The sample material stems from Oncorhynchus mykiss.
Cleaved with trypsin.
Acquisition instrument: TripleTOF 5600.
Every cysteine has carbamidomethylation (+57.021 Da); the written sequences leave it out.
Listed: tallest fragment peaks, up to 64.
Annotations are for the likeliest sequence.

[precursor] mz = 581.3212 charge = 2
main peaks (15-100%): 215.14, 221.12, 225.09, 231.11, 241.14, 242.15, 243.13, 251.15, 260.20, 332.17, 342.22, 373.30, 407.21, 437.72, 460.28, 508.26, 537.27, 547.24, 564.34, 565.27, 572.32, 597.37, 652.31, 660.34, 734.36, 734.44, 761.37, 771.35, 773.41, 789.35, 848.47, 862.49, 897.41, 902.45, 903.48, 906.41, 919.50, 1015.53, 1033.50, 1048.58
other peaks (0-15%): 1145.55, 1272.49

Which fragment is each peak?
215.14 [a2] | 243.13 [b2] | 260.20 [y2] | 508.26 [b9^2] | 537.27 [a5] | 565.27 [b5] | 572.32 [parent-18^2] | 597.37 [y5] | 652.31 [b6] | 734.44 [y6] | 761.37 [a7] | 771.35 [b7-18] | 789.35 [b7] | 848.47 [y7] | 902.45 [b8] | 919.50 [y8] | 1015.53 [b9]

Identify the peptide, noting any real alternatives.
LEANHSHLLK - 99%